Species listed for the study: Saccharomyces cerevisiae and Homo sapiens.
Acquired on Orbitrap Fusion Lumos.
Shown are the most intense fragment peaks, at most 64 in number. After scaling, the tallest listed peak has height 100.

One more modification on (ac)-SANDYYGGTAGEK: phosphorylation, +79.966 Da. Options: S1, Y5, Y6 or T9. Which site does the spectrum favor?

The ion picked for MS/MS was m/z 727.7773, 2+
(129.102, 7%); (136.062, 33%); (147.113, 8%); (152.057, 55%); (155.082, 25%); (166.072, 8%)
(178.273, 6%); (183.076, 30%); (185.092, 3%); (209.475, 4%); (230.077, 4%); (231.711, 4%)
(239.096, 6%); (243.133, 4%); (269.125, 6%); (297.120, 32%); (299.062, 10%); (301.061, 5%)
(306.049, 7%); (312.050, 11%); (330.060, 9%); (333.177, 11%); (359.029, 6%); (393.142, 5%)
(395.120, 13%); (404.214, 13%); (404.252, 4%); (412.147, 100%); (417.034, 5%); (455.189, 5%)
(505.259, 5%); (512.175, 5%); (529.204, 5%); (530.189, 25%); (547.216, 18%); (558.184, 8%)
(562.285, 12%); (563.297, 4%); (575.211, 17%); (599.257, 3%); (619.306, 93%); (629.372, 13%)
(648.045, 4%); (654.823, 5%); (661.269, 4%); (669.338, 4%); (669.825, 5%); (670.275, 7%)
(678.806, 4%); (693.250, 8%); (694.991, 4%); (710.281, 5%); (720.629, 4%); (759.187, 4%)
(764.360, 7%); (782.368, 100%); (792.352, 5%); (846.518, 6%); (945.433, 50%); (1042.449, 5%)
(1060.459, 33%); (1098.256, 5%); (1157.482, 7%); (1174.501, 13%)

The assignment to S1 agrees with y9 at 945.433, y10 at 1060.459 and y11 at 1174.501, while the assignment to Y5 does not. Compatible with y8 at 782.368, y9 at 945.433 and y10 at 1060.459: S1. Not compatible: Y6. Modification at S1 explains y7 at 619.306, y8 at 782.368 and y9 at 945.433; modification at T9 does not. The modification sits at S1, so the peptide is (ac)-S(ph)ANDYYGGTAGEK.

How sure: 99%
Interpreted peaks: 129.102 [y1-H2O], 147.113 [y1], 183.076 [b2-H3PO4], 230.077 [internal-ND], 297.120 [b3-H3PO4], 333.177 [y3], 393.142 [internal-NDY], 404.214 [y4], 412.147 [b4-H3PO4], 505.259 [y5], 562.285 [y6], 563.297 [y6+i], 575.211 [b5-H3PO4], 619.306 [y7], 764.360 [y8-H2O], 782.368 [y8], 945.433 [y9], 1042.449 [y10-H2O], 1060.459 [y10], 1157.482 [y11-NH3], 1174.501 [y11]